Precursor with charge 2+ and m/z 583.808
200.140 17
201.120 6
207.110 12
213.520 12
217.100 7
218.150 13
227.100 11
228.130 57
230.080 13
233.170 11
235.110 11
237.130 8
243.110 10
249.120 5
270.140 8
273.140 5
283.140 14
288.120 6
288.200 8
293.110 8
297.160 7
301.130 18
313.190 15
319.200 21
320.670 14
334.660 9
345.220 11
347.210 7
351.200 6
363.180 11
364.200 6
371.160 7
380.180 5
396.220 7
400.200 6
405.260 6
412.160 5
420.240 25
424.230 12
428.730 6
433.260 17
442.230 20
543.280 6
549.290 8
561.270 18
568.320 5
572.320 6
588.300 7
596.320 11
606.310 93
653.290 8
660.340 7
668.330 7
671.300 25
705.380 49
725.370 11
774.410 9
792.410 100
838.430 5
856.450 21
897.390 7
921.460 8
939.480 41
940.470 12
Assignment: GGLFSVGETTAK
Match confidence: very high
Lower-ranked matches: none found
Mods: none
Formula: C51H83N13O18
Theoretical neutral mass: 1165.5979 Da
Bond coverage: 8 of 11
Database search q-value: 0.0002
Measured neutral mass: 1165.601 Da
Peptide ends: one end was not made by the enzyme
Residues the ladder does not order: G1-L3, A11-K12
Ion assignments:
200.140 17 a3
201.120 6 y2-NH3
207.110 12 n/a
213.520 12 n/a
217.100 7 n/a
218.150 13 y2
227.100 11 n/a
228.130 57 n/a
230.080 13 n/a
233.170 11 n/a
235.110 11 internal-FS
237.130 8 n/a
243.110 10 n/a
249.120 5 n/a
270.140 8 n/a
273.140 5 n/a
283.140 14 n/a
288.120 6 internal-GET
288.200 8 n/a
293.110 8 n/a
297.160 7 n/a
301.130 18 n/a
313.190 15 n/a
319.200 21 y3
320.670 14 n/a
334.660 9 n/a
345.220 11 n/a
347.210 7 n/a
351.200 6 n/a
363.180 11 n/a
364.200 6 n/a
371.160 7 n/a
380.180 5 n/a
396.220 7 n/a
400.200 6 n/a
405.260 6 n/a
412.160 5 n/a
420.240 25 y4
424.230 12 n/a
428.730 6 n/a
433.260 17 n/a
442.230 20 n/a
543.280 6 n/a
549.290 8 y5
561.270 18 n/a
568.320 5 n/a
572.320 6 n/a
588.300 7 y6-H2O
596.320 11 n/a
606.310 93 y6
653.290 8 n/a
660.340 7 n/a
668.330 7 n/a
671.300 25 n/a
705.380 49 y7
725.370 11 n/a
774.410 9 y8-H2O
792.410 100 y8
838.430 5 n/a
856.450 21 n/a
897.390 7 n/a
921.460 8 y9-H2O
939.480 41 y9
940.470 12 n/a

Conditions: Sample source (organism): Rattus norvegicus. Primary rat hepatocyte proteins digested and analysed by LC-MS/MS on a Q Exactive HF-X to identify 3-OH-NBP-modified Cys, Lys and Ser sites. Protein digestion was performed with trypsin. Instrument: Q Exactive HF-X.